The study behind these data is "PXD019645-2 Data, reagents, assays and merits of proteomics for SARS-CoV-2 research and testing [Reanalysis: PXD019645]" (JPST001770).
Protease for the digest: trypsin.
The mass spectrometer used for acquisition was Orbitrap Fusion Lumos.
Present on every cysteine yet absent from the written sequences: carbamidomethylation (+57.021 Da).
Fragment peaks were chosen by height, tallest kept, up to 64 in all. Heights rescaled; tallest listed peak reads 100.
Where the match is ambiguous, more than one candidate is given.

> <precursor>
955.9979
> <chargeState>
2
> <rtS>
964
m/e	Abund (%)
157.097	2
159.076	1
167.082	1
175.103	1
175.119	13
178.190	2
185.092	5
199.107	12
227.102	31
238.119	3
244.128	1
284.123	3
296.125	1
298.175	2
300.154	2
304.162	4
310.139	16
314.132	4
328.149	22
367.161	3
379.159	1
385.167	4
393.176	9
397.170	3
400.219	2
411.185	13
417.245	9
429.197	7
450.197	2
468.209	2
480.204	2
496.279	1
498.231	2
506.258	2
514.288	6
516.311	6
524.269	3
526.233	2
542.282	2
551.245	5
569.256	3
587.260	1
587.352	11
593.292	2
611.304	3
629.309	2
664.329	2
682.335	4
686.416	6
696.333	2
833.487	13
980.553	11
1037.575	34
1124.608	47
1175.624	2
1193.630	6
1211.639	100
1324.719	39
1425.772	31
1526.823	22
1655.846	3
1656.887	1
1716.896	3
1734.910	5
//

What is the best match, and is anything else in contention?
ASPETTLSSGFFVAVIER
Probability: 0.99

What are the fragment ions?
157.10 -> internal-SP-CO; 159.08 -> b2; 167.08 -> internal-SP-H2O; 175.12 -> y1; 185.09 -> internal-SP; 199.11 -> internal-PE-CO; 227.10 -> internal-PE; 238.12 -> b3-H2O; 296.13 -> internal-SPE-H2O; 304.16 -> y2; 310.14 -> internal-PET-H2O; 314.13 -> internal-SPE; 328.15 -> internal-PET; 367.16 -> b4-H2O; 379.16 -> internal-SSGF; 385.17 -> b4; 400.22 -> y3-NH3; 417.25 -> y3; 429.20 -> internal-PETT; 468.21 -> b5-H2O; 516.31 -> y4; 542.28 -> internal-PETTL; 569.26 -> b6-H2O; 587.26 -> b6; 587.35 -> y5; 629.31 -> internal-PETTLS; 682.34 -> b7-H2O; 686.42 -> y6; 833.49 -> y7; 980.55 -> y8; 1037.58 -> y9; 1124.61 -> y10; 1193.63 -> y11-H2O; 1211.64 -> y11; 1324.72 -> y12; 1425.77 -> y13; 1526.82 -> y14; 1655.85 -> y15; 1734.91 -> y16-H2O

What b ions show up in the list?
b2, b4 and b6.

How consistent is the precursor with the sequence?
Since the calculated m/z is 955.9965, the error works out to +1.4 ppm.

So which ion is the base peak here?
The signal at m/z 1211.639 is annotated y11: the last 11 residues (SSGFFVAVIER), charge 1+.